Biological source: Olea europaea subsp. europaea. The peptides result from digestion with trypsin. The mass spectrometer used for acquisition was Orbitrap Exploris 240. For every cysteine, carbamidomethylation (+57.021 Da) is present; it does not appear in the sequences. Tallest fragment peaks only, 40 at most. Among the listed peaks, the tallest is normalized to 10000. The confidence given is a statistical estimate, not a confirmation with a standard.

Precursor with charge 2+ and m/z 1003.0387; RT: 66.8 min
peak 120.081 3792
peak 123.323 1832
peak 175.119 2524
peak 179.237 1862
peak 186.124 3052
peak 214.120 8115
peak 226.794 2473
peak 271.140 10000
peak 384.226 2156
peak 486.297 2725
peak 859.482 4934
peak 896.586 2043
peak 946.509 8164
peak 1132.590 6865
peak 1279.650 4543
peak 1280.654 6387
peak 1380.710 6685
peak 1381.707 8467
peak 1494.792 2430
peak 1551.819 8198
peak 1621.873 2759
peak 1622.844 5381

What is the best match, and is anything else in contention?
NVGLAGLTFWSPNVNIFR
Assignment confidence: 99%
Next best: none in contention

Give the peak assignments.
120.081 (immonium F), 175.119 (y1), 186.124 (a2), 214.120 (b2), 271.140 (b3), 384.226 (b4), 859.482 (y7), 946.509 (y8), 1132.590 (y9), 1279.650 (y10), 1280.654 (y10 13C), 1380.710 (y11), 1381.707 (y11 13C), 1621.873 (y14)

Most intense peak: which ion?
mz=271.140; ion=b3; description=the first 3 residues (NVG), charge 1+